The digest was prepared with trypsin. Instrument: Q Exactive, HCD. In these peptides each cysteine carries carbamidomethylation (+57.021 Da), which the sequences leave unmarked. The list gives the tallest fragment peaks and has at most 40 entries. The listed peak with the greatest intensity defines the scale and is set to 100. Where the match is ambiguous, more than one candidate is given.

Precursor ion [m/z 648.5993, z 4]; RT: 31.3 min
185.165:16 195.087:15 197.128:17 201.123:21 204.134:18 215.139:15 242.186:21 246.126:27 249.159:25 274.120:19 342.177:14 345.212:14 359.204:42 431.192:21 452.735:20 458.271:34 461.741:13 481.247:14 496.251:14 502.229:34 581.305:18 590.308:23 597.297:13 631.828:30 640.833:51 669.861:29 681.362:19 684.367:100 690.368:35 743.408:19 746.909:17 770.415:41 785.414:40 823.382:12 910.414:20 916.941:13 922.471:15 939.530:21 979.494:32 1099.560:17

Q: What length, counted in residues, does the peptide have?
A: Length: 24 residues.

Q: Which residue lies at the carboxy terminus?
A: Arginine [R].

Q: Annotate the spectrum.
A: internal GH (195.087), internal PV (197.128), internal VT (201.123), b2 (242.186), internal CI-CO (246.126), internal CI (274.120), y3-NH3 (342.177), y3 (359.204), internal PGFE (431.192), y8-H2O(2+) (452.735), y4 (458.271), y8(2+) (461.741), y9-H2O(2+) (481.247), internal PGFEA (502.229), y11-H2O(2+) (581.305), y11(2+) (590.308), y12-H2O(2+) (631.828), y12(2+) (640.833), y13-H2O(2+) (681.362), y6 (684.367), y13(2+) (690.368), b7 (743.408), y14(2+) (746.909), y7 (785.414), y8 (922.471), b9 (939.530), y9 (979.494), b10 (1099.560)

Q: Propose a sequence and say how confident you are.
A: LKPGFEAPVCIVTSLGHTPEVPSR, probability 0.99

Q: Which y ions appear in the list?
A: y3, y4, y6, y7, y8, y9, y11, y12, y13 and y14.

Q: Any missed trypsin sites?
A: Zero.

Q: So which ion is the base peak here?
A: m/z 684.367 is due to y6, that is, the last 6 residues (PEVPSR), charge 1+.